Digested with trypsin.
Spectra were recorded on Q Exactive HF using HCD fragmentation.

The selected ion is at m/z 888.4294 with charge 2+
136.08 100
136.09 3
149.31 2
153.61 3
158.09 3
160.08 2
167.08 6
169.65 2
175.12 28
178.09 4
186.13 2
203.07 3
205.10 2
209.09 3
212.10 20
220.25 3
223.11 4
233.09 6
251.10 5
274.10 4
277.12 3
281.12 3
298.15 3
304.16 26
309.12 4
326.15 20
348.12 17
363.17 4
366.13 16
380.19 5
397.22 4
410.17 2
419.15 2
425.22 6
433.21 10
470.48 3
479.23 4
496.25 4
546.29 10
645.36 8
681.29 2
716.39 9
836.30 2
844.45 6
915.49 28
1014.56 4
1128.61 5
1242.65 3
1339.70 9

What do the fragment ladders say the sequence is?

With a charge of 2+, the precursor at m/z 888.4294 amounts to 1774.844 Da as a neutral molecule.

y series | from C-terminus | start H2O + H+ (19.018):
y1 175.12: +156.10 = R
y2 304.16: +129.04 = E
y3 433.21: +129.05 = E
y4 546.29: +113.08 = L/I
y5 645.36: +99.07 = V
y6 716.39: +71.03 = A
y7 844.45: +128.06 = Q
y8 915.49: +71.04 = A
y9 1014.56: +99.07 = V
y10 1128.61: +114.05 = N
y11 1242.65: +114.04 = N
y12 1339.70: +97.05 = P
Beyond the last y ion, up to the whole peptide (MH+): 436.15 = an open gap

Here is the b series, read from the N-terminus and starting from a proton (1.007):
b2 251.10: +250.09 = a gap consistent with C + F, or S + Y
b3 366.13: +115.03 = D

Across the two ladders, b 366.13 to the complement of y 1339.70: 71.03 = A

That gives <gap 250.09>DAPNNVAQAVLEER; these steps do not settle the rest. Mass does not tell L from I, so L stands for either.

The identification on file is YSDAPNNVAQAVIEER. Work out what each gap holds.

YS accounts for the 250.09 gap (calc. 250.095).
Its calculated mass is 1774.849 Da, and the precursor gives 1774.844.

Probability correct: 0.99
Fragment assignments: [(136.08, "Y immonium"), (915.49, "y8"), (175.12, "y1"), (304.16, "y2"), (212.10, "int. PN"), (326.15, "int. PNN"), (348.12, "b3-H2O"), (366.13, "b3"), (546.29, "y4"), (433.21, "y3"), (1339.70, "y12"), (716.39, "y6"), (645.36, "y5"), (844.45, "y7"), (425.22, "int. PNNV"), (233.09, "b2-H2O"), (1128.61, "y10"), (251.10, "b2"), (1014.56, "y9"), (274.10, "int. SDA"), (223.11, "a2"), (496.25, "int. PNNVA"), (158.09, "y1-NH3"), (203.07, "int. SD"), (1242.65, "y11"), (419.15, "b4-H2O")]